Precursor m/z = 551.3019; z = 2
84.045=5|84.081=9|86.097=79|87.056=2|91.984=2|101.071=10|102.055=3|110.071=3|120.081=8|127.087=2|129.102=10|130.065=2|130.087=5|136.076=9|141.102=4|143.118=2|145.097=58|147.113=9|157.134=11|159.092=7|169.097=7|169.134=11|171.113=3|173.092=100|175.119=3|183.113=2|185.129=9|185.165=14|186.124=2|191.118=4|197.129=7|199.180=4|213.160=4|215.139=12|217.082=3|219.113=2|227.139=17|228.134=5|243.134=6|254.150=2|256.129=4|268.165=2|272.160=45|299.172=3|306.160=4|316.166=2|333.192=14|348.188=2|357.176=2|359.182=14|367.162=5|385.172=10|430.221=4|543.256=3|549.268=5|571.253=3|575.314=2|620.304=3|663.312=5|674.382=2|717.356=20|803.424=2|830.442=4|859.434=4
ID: TAVLPASEWK
Reliability: 99%
Formula: C51H80N12O15
Calculated monoisotopic mass: 1100.5866 Da
Precursor mass error: +2.4 ppm
Matched intensity: 72%
Backbone bonds with an ion: 7 of 9
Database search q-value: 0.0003
Peaks accounted for: {"immonium E-H2O": 84.045, "immonium K-NH3": 84.081, "immonium L/I": 86.097, "immonium E": 102.055, "y1-H2O": 129.102, "y1-NH3": 130.087, "int(PA-CO)": 141.102, "int(AV-CO)": 143.118, "a2": 145.097, "y1": 147.113, "immonium W": 159.092, "int(PA)": 169.097, "int(AV)": 171.113, "b2": 173.092, "int(VL-CO)": 185.165, "int(VL)": 213.160, "int(SE)": 217.082, "b3-H2O": 254.150, "int(PAS)": 256.129, "b3": 272.160, "y2-NH3": 316.166, "y2": 333.192, "y6++": 359.182, "int(PASE)": 385.172, "y4": 549.268, "int(PASEW)": 571.253, "y5": 620.304, "y6": 717.356, "y7": 830.442}

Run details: The origin of the sample is Vibrio anguillarum. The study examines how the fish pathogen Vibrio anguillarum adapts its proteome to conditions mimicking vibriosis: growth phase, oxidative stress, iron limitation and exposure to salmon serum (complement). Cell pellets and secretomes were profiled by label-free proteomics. Cultures in LB with 2% salt (LBs20) at 25°C harvested at several OD600 values or grown in M9va with salmon serum; pellet and secretome separated, bead homogenization, TCA precipitation, trypsin digestion, nanoLC-MS/MS on Ultimate 3000 with Q Exactive. Enzyme: trypsin. MS instrument: Q Exactive | fragmentation: HCD.